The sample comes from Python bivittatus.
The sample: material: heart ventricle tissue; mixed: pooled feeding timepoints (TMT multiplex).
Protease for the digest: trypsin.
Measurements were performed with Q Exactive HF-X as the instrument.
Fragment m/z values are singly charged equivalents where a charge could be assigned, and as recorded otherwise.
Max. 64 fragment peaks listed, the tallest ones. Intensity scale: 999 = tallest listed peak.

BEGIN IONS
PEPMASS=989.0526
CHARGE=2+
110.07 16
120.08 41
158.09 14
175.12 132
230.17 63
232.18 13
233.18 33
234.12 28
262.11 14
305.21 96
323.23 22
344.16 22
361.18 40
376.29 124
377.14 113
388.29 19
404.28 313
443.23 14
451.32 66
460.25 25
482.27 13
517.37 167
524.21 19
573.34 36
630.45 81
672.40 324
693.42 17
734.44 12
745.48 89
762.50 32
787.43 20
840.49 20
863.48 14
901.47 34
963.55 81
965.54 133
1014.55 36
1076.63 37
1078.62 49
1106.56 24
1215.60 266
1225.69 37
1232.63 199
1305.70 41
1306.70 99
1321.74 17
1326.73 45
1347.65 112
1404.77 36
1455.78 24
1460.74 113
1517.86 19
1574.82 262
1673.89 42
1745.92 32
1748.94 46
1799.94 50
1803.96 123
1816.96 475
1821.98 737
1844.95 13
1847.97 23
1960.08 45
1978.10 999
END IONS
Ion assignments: 175.12 = y1 +R, 361.18 = y3 +GE, 460.25 = y4 +V, 573.34 = y5 +L, 672.40 = y6 +V, 787.43 = y7 +D, 901.47 = y8 +N, 1014.55 = y9 +I, 1232.63 = y10 +W[Dioxidation], 1347.65 = y11 +D, 1460.74 = y12 +I, 404.28 = b1 +[TMTpro]-V, 517.37 = b2 +L, 630.45 = b3 +I, 745.48 = b4 +D, 963.55 = b5 +W[Dioxidation], 1076.63 = b6 +I, 1305.70 = b8 +ND, 1404.77 = b9 +V, 1517.86 = b10 +L, 158.09 = y1-NH3, 344.16 = y3-NH3, 443.23 = y4-NH3, 1215.60 = y10-NH3, 376.29 = a1, 305.21 = intact tag
Proposed sequence: [TMTpro]-VLIDW[Dioxidation]INDVLVGER, 0.90
Intensity explained: 39%
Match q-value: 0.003
Taxon: Python bivittatus